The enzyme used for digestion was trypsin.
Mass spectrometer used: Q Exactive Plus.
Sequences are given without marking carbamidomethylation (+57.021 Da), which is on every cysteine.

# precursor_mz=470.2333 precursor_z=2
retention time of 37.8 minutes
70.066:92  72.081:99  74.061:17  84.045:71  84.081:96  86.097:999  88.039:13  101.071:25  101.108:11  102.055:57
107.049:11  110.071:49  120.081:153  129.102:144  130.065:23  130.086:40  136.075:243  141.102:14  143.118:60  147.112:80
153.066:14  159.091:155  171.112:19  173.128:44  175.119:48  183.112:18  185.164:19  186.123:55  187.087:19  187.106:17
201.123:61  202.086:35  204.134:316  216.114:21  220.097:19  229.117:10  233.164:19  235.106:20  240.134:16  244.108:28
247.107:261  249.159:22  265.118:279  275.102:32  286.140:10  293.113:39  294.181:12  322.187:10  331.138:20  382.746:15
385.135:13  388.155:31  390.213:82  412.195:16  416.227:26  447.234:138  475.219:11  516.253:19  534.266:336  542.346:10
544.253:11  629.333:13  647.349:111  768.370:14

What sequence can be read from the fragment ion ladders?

Since the precursor at m/z 470.2333 has charge 2+, its neutral mass is 938.452 Da.

The y ions, taken from the C-terminus, build up from water plus a proton (19.018):
y1 147.112: +128.094 = K
y2 204.134: +57.022 = G
y3 390.213: +186.079 = W
y4 447.234: +57.021 = G
y5 534.266: +87.032 = S
y6 647.349: +113.083 = L/I
MH+ - last y ion: 292.11 = a gap that fits E + Y (order open)

From these steps alone: <gap 292.11>LSGWGK. L stands for leucine or isoleucine, which have the same mass.

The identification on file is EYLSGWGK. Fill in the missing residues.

EY accounts for the 292.11 gap (calc. 292.106).
Peptide mass: 938.450 Da (calculated).

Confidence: very strong
What each peak is: [(84.045, "E-H2O immonium"), (84.081, "K-NH3 immonium"), (86.097, "L/I immonium"), (101.108, "K immonium"), (102.055, "a1"), (129.102, "y1-H2O"), (130.086, "y1-NH3"), (136.075, "Y immonium"), (147.112, "y1"), (159.091, "W immonium"), (173.128, "int LS-CO"), (183.112, "int LS-H2O"), (186.123, "y2-H2O"), (187.106, "y2-NH3"), (201.123, "int LS"), (204.134, "y2"), (216.114, "int GW-CO"), (244.108, "int GW"), (265.118, "a2"), (275.102, "b2-H2O"), (293.113, "b2"), (331.138, "int SGW"), (390.213, "y3"), (447.234, "y4"), (475.219, "b4-H2O"), (516.253, "y5-H2O"), (534.266, "y5"), (647.349, "y6")]